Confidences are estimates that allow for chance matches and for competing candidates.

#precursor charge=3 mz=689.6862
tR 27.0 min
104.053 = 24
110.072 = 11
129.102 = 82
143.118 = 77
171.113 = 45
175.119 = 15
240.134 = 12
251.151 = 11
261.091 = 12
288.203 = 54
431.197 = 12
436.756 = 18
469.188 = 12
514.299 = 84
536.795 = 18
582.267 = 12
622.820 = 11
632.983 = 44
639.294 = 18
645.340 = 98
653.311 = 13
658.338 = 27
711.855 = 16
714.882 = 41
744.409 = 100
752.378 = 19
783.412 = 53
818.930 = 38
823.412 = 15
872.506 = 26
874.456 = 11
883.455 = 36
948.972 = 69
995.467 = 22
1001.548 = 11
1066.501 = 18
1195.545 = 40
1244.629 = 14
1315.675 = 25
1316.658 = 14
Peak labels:
175.119  y1+
288.203  y2+
514.299  y4+
645.340  y5+
744.409  y6+
872.506  y7+
436.756  y7++
1001.548  y8+
536.795  y9++
1244.629  y11+
622.820  y11++
1315.675  y12+
658.338  y12++
714.882  y13++
783.412  y14++
818.930  y15++
883.455  y16++
948.972  y17++
632.983  y17+++
171.113  b2+
431.197  b4+
639.294  b6+
752.378  b7+
823.412  b8+
995.467  b10+
1066.501  b11+
1195.545  b12+
711.855  b14++
653.311  b13-H2O++
143.118  a2+
251.151  int HL
261.091  int ME
469.188  int MEAH
104.053  immonium M
110.072  immonium H
Candidate: AVMEAHLAGDAEKVMPEIR
Confidence: very high
PTMs: none; Chemical formula: C88H147N25O28S2; Mass error: +3.8 ppm; Matched intensity: 90%; Bonds covered: 15 of 18; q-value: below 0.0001

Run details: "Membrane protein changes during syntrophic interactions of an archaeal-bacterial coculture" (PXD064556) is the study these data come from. Species listed for the study: Nitratidesulfovibrio vulgaris str. Hildenborough and Methanococcus maripaludis S2. Conditions of this sample: treatment: monoculture; material: whole cells; medium: CCMA medium, anaerobic, 37 °C; time: stationary phase. Protein digestion was performed with trypsin. The spectra come from Orbitrap Exploris 480, and fragmentation was by HCD.